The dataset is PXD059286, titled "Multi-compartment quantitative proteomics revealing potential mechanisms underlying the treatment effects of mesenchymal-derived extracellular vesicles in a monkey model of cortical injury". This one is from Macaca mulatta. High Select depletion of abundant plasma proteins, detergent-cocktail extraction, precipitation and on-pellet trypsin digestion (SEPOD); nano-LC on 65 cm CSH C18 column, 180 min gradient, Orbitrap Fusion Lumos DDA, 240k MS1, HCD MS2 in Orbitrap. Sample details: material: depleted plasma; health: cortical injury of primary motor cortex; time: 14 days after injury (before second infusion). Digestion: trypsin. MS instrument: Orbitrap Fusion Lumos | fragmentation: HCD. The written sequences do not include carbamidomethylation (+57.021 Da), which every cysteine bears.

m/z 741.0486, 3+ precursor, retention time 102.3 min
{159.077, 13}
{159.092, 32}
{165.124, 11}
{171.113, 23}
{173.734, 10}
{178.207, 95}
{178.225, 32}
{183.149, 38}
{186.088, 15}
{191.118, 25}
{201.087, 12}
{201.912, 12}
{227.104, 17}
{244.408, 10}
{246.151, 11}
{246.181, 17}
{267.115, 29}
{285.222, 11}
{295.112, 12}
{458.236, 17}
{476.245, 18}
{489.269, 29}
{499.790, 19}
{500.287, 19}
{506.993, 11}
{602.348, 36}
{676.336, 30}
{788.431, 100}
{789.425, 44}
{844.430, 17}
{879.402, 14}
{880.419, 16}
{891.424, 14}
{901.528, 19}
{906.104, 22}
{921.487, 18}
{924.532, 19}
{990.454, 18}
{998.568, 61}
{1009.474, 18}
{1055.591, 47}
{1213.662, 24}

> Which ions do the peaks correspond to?
246.18: y2 +VK
489.27: y4 +NE
602.35: y5 +L
788.43: y6 +W
901.53: y7 +I
998.57: y8 +P
499.79: y8(2+)
1055.59: y9 +G
1213.66: y11 +GT
476.25: b4
676.34: b6 +AE
880.42: b8 +FG
458.24: b4-H2O
990.45: b9-H2O
191.12: a2
159.08: int(GT)
186.09: int(GQ)
201.09: int(EA)
159.09: Imm-W
500.29: y8(2+) M+1

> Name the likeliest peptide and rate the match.
- AFKEAEFGQGTGPIWLNEVK [99%]